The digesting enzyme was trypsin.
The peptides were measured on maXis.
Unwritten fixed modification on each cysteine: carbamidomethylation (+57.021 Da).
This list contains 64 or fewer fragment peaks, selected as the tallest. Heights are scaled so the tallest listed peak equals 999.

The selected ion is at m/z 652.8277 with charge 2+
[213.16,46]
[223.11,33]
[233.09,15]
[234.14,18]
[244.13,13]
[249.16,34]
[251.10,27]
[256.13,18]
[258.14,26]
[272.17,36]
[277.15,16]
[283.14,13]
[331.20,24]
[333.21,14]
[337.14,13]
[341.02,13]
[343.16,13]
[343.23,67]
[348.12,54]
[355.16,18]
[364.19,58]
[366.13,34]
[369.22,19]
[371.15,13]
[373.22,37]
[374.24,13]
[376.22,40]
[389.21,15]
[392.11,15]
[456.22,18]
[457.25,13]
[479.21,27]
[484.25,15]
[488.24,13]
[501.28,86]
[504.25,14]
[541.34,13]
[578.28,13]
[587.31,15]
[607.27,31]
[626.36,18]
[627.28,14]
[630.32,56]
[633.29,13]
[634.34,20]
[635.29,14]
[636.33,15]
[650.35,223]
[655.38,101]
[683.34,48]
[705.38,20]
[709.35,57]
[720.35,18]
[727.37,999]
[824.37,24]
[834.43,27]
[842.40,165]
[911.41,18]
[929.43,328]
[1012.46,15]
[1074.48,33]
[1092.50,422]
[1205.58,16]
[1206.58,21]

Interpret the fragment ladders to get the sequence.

At charge 2+, a precursor m/z of 652.8277 gives a neutral mass of 1303.641 Da.

The y ions, taken from the C-terminus, build up from water plus a proton (19.018):
y2 272.17: +253.15 = a mass that would fit P + R
y3 373.22: +101.05 = T
y4 501.28: +128.06 = Q
y5 630.32: +129.04 = E
y6 727.37: +97.05 = P
y7 842.40: +115.03 = D
y8 929.43: +87.03 = S
y9 1092.50: +163.07 = Y
y10 1205.58: +113.08 = L/I
MH+ minus the last y ion: 99.07 = V

b ions in order from the N-terminus, measured from a proton (1.007):
b2 213.16: +212.15 = a mass that would fit L/I + V
b3 376.22: +163.06 = Y
b5 578.28: +202.06 = a mass that would fit A + M, or D + S

Reading, N- to C-terminus: VLYSDPEQT{253.15} (unresolved stretches are given as masses). Any L could be I.

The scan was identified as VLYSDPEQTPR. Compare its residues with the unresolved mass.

253.15 Da is PR, whose residues add up to 253.154.
Whole peptide: calculated 1303.641 Da, measured 1303.641.

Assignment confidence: 0.99
Annotation: 272.17: y2; 373.22: y3; 501.28: y4; 630.32: y5; 727.37: y6; 364.19: y6++; 842.40: y7; 929.43: y8; 1092.50: y9; 1205.58: y10; 213.16: b2; 376.22: b3; 578.28: b5; 484.25: y4-NH3; 911.41: y8-H2O; 456.22: y8-H2O++; 1074.48: y9-H2O; 223.11: internal YS-CO; 233.09: internal YS-H2O; 249.16: internal LY-CO; 251.10: internal YS; 277.15: internal LY; 348.12: internal YSD-H2O; 355.16: internal PEQ; 366.13: internal YSD; 479.21: internal LYSD; 1206.58: y10 isotope